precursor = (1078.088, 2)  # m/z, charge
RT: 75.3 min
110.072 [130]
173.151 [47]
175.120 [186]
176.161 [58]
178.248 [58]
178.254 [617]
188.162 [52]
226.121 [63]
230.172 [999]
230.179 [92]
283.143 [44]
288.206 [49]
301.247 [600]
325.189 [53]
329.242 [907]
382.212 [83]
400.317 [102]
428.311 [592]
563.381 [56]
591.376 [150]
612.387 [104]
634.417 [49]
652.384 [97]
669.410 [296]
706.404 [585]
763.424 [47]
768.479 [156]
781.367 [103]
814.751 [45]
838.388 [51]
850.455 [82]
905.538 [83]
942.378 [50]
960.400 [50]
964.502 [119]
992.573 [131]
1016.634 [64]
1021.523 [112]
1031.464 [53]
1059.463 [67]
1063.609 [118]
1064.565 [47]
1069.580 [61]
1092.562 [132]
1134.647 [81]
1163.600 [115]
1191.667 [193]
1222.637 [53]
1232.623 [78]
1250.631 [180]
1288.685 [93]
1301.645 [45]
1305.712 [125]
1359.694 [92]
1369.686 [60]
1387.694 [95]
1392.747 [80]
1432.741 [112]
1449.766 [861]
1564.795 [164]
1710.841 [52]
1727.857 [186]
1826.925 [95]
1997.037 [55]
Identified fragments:
- y1 +R, 175.120
- y2 +L, 288.206
- y5 +PQV, 612.387
- y6 +G, 669.410
- y7 +V, 768.479
- y8 +H, 905.538
- y9 +S, 992.573
- y10 +A, 1063.609
- y11 +A, 1134.647
- y12 +G, 1191.667
- y13 +N, 1305.712
- y14 +S, 1392.747
- y15 +G, 1449.766
- y16 +D, 1564.795
- y17 +Y, 1727.857
- y18 +V, 1826.925
- b1 +(tmt)-V, 329.242
- b2 +V, 428.311
- b3 +Y, 591.376
- b4 +D, 706.404
- b5 +G, 763.424
- b6 +S, 850.455
- b7 +N, 964.502
- b8 +G, 1021.523
- b9 +A, 1092.562
- b10 +A, 1163.600
- b11 +S, 1250.631
- b12 +H, 1387.694
- y6-NH3, 652.384
- y13-NH3, 1288.685
- y15-NH3, 1432.741
- y17-NH3, 1710.841
- b11-H2O, 1232.623
- b12-H2O, 1369.686
- a1, 301.247
- a2, 400.317
- a3, 563.381
- a9, 1064.565
- a11, 1222.637
- a12, 1359.694
- precursor-NH3(2+), 1069.580
- internal PQ, 226.121
- internal GPQ, 283.143
- internal PQV, 325.189
- internal VGPQ, 382.212
- immonium H, 110.072
- cleaved tag, 230.172
Best match: (tmt)-VVYDGSNGAASHVGPQVLR, near certain
Modifications: a TMT 6/10/11-plex tag on the N-terminus
Molecular formula: C91[13C]4H152N27[15N]O29
Monoisotopic mass: 2154.1385 Da
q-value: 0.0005
From protein: Phosphoglucosamine mutase (glmM, Q24NW7)
Residues: 175-193

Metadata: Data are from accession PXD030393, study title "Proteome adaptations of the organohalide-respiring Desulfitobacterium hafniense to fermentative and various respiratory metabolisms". Species sampled: Desulfitobacterium hafniense DCB-2. The enzyme used for digestion was trypsin. Acquisition details: instrument Orbitrap Fusion Lumos, fragmentation HCD.